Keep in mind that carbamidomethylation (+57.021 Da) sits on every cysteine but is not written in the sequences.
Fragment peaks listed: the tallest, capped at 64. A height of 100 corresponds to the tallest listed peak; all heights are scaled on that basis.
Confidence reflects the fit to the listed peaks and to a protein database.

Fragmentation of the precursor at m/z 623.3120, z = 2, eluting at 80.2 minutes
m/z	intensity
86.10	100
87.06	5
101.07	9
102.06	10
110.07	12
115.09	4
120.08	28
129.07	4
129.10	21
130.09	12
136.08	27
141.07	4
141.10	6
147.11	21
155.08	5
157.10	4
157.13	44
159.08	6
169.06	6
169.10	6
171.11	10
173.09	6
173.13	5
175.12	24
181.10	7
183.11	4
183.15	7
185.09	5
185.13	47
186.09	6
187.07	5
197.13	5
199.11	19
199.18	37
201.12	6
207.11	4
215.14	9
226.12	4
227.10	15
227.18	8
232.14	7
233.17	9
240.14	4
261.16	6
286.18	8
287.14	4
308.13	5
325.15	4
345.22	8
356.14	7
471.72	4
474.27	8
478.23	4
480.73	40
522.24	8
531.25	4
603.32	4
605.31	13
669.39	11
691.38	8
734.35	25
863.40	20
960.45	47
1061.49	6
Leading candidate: ALTPEEMEAVR
P(correct): 99%
Chemical formula: C52H88N14O19S
Calculated mass: 1244.6071 Da
Matched intensity: 59%
Backbone bonds with an ion: 8 of 10
Protein: Odorant response abnormal protein 4 (odr-4, Q8I7F8)
Position in protein: 419-429
Protein's organism: Caenorhabditis elegans
Observed mass: 1244.609 Da
Residues the ladder does not order: A1-L2, A9-V10
What each peak is: y1 +R (175.12) | y3 +AV (345.22) | y4 +E (474.27) | y5 +M (605.31) | y6 +E (734.35) | y7 +E (863.40) | y8 +P (960.45) | y8^2 (480.73) | y9 +T (1061.49) | y9^2 (531.25) | b2 +AL (185.13) | b3 +T (286.18) | y8-H2O^2 (471.72) | y9-H2O^2 (522.24) | a2 (157.13) | internal-AV (171.11) | internal-TP-H2O (181.10) | internal-LT-H2O (197.13) | internal-TP (199.11) | internal-LT (215.14) | internal-PE (227.10) | internal-PEE (356.14) | L/I immonium (86.10) | E immonium (102.06)

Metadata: Species listed for the study: Caenorhabditis elegans and Homo sapiens. The proteins had been digested by trypsin. The instrument in this experiment was Q Exactive HF; ions were fragmented by HCD.